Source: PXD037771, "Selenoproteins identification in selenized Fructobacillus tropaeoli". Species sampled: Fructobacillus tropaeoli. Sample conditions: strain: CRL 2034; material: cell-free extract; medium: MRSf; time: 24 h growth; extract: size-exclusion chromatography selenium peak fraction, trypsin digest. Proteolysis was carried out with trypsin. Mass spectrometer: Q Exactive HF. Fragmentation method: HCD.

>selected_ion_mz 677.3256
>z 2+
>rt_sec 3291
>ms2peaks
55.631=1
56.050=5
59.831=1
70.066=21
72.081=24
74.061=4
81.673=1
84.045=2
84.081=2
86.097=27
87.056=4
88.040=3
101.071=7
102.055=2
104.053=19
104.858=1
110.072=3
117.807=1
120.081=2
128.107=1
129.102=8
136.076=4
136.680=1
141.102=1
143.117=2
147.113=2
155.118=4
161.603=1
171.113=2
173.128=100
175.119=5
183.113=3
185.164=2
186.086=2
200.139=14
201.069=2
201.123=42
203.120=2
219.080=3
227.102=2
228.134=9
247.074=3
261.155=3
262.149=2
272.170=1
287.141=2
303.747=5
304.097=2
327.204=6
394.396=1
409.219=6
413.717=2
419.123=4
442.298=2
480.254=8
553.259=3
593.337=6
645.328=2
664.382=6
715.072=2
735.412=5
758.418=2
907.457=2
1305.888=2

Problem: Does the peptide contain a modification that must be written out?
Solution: No modifications to list.

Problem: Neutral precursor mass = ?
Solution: The expression (m/z − 1.00728) × 2 evaluates to 1352.637 Da.

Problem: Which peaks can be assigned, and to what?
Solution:
- a_2, 173.128
- b_2, 201.123
- imm(L/I), 86.097
- imm(V), 72.081
- imm(M), 104.053
- y_4, 480.254
- AALA internal, 327.204
- y_5, 593.337
- y_6, 664.382
- y_3, 409.219
- y_7, 735.412
- y_1, 175.119
- a_1, 74.061
- MDGD internal, 419.123
- b_2-H2O, 183.113
- MD-CO internal, 219.080
- MD internal, 247.074
- imm(D), 88.040
- imm(F), 120.081
- y_9, 907.457
- y_2, 262.149
- MDG internal, 304.097

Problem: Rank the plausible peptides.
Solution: TVMDGDAALAFSR (0.99)

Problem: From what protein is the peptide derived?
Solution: LytR-Cps2A-Psr (LCP) family (Peptidoglyca n teichoic acid transferase) (Cps2a) (FTRO_0041500, A0A3F3H9F5), residues 234 to 246.

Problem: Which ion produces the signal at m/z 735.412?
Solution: Identity of m/z 735.412: y_7 - the last 7 residues (AALAFSR), charge 1+.

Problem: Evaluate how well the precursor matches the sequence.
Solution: The theoretical value, m/z 677.3270, yields a relative error of -2.1 ppm.